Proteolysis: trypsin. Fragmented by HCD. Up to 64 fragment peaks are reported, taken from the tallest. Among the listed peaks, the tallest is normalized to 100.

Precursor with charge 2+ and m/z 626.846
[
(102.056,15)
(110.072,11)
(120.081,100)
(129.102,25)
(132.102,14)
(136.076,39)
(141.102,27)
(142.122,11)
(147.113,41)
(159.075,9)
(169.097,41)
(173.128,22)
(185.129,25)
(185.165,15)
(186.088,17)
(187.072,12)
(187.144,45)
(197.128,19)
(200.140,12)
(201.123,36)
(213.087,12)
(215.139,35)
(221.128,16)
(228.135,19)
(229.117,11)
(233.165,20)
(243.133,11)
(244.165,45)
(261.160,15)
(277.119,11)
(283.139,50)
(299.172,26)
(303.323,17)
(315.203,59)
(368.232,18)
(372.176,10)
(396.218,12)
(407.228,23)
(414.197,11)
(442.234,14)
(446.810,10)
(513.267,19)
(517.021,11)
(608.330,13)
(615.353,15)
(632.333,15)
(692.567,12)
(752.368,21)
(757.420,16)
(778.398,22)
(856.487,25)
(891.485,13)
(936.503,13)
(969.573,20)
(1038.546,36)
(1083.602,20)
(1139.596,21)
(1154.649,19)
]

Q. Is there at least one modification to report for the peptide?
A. None to report.

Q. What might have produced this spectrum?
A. ITFLEELYPK [99%]

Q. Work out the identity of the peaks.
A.
y1: 147.113
y2: 244.165
y3: 407.228
y6: 778.398
y7: 891.485
y8: 1038.546
y9: 1139.596
b2: 215.139
y1-18: 129.102
y5-17: 632.333
b2-18: 197.128
a2: 187.144
int(LEE): 372.176
E immonium: 102.056
F immonium: 120.081
Y immonium: 136.076

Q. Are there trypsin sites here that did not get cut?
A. It has none.

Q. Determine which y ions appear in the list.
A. y1, y2, y3, y6, y7, y8 and y9.

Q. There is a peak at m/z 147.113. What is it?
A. That peak, m/z 147.113, is y1: the last residue (K), charge 1+.

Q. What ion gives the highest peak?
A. m/z 120.081 is F immonium: the immonium ion of phenylalanine.